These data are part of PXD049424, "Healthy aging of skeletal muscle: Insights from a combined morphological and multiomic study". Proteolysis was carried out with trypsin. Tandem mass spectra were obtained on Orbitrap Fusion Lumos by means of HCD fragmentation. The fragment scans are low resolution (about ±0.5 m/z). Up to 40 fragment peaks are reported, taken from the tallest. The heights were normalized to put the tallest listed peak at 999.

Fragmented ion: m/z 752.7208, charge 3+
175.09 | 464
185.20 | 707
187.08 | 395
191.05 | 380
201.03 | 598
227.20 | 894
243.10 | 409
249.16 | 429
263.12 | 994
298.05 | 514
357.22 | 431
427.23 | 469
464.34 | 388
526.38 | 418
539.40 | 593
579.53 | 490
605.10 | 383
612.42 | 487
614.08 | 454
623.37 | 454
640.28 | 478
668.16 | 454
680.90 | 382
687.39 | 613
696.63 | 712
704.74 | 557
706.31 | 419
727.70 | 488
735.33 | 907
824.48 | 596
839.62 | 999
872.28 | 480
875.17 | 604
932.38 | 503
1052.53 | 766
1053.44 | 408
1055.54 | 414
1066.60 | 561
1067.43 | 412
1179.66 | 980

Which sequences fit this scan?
{"FDMNASAIQVLIEHIGNLDR": "99%"}

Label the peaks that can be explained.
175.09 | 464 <y1>
185.20 | 707 <unassigned>
187.08 | 395 <unassigned>
191.05 | 380 <unassigned>
201.03 | 598 <unassigned>
227.20 | 894 <unassigned>
243.10 | 409 <unassigned>
249.16 | 429 <unassigned>
263.12 | 994 <b2>
298.05 | 514 <unassigned>
357.22 | 431 <unassigned>
427.23 | 469 <y11 3+>
464.34 | 388 <unassigned>
526.38 | 418 <unassigned>
539.40 | 593 <b10 2+>
579.53 | 490 <unassigned>
605.10 | 383 <unassigned>
612.42 | 487 <unassigned>
614.08 | 454 <unassigned>
623.37 | 454 <unassigned>
640.28 | 478 <y11 2+>
668.16 | 454 <unassigned>
680.90 | 382 <unassigned>
687.39 | 613 <y6>
696.63 | 712 <unassigned>
704.74 | 557 <unassigned>
706.31 | 419 <unassigned>
727.70 | 488 <unassigned>
735.33 | 907 <unassigned>
824.48 | 596 <y7>
839.62 | 999 <y15 2+>
872.28 | 480 <unassigned>
875.17 | 604 <y16 2+>
932.38 | 503 <y17 2+>
1052.53 | 766 <unassigned>
1053.44 | 408 <unassigned>
1055.54 | 414 <unassigned>
1066.60 | 561 <y9>
1067.43 | 412 <y9 13C>
1179.66 | 980 <y10>

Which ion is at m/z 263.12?
m/z 263.12 represents b2, namely the first 2 residues (FD), charge 1+.

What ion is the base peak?
m/z 839.62 corresponds to y15 2+, i.e. the last 15 residues (SAIQVLIEHIGNLDR), charge 2+.

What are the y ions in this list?
y1, y6, y7, y9, y10, y11, y15, y16 and y17.

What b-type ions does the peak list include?
b2 and b10.